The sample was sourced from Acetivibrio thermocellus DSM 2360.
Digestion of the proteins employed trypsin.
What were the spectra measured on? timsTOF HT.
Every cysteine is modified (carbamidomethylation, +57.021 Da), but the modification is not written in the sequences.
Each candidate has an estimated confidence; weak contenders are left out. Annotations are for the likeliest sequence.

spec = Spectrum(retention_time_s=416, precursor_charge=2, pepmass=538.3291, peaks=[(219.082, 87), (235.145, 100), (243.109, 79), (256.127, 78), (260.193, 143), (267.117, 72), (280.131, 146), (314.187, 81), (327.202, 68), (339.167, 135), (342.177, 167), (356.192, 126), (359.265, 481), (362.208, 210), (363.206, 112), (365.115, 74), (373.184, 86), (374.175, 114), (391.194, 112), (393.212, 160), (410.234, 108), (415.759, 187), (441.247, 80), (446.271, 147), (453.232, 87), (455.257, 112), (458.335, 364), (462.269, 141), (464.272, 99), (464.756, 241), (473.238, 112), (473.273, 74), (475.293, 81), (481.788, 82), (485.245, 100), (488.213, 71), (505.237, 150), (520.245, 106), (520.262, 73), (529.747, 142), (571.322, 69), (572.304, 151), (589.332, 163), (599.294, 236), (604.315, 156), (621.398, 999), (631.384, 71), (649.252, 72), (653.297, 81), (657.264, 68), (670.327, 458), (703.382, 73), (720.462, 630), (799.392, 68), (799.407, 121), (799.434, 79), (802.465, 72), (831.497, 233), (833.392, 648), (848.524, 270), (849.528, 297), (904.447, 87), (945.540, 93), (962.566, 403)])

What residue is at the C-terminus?
That is lysine (K).

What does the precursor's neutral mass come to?
It comes to 1074.644 Da, via (m/z − 1.00728) × 2.

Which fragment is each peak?
359.265: y3 +IVK | 458.335: y4 +V | 848.524: y7 +NYI | 342.177: b4 | 505.237: b5 +Y | 831.497: y7-17 | 488.213: b5-17

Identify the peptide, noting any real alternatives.
GAVNYIVIVK (near certain)